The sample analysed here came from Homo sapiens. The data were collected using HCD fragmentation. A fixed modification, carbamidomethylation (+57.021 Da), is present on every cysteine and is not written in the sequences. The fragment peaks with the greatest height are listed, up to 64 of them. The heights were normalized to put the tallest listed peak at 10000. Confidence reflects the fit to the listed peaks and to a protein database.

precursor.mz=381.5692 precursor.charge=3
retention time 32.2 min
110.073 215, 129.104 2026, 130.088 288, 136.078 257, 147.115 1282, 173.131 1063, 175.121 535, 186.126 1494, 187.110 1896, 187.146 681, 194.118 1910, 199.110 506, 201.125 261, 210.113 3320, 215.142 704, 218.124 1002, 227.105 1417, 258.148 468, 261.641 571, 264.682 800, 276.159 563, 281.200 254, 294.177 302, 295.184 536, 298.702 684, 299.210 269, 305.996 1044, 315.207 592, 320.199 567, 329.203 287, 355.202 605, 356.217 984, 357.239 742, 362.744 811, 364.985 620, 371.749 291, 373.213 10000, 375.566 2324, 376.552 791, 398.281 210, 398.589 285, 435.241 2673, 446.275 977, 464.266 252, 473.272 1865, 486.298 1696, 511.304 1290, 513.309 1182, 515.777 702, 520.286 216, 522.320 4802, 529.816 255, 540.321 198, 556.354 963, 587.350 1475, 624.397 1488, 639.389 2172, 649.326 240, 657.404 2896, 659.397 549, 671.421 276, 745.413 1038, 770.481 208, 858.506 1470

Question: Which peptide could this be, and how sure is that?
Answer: KRLSATLPEK 0.99

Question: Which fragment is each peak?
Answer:
| m/z | ion |
|---|---|
| 147.115 | y1 |
| 276.159 | y2 |
| 373.213 | y3 |
| 187.110 | y3(2+) |
| 486.298 | y4 |
| 587.350 | y5 |
| 294.177 | y5(2+) |
| 745.413 | y7 |
| 858.506 | y8 |
| 398.281 | b3 |
| 556.354 | b5 |
| 657.404 | b6 |
| 329.203 | b6(2+) |
| 770.481 | b7 |
| 129.104 | y1-H2O |
| 130.088 | y1-NH3 |
| 258.148 | y2-H2O |
| 355.202 | y3-H2O |
| 639.389 | b6-H2O |
| 320.199 | b6-H2O(2+) |
| 375.566 | prec-H2O(3+) |
| 173.131 | int LS-CO |
| 187.146 | int TL-CO |
| 199.110 | int PE-CO |
| 201.125 | int LS |
| 215.142 | int TL |
| 227.105 | int PE |

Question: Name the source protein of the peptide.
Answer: Ethanolamine-phosphate phospho-lyase (ETNPPL, Q8TBG4), residues 93 to 102.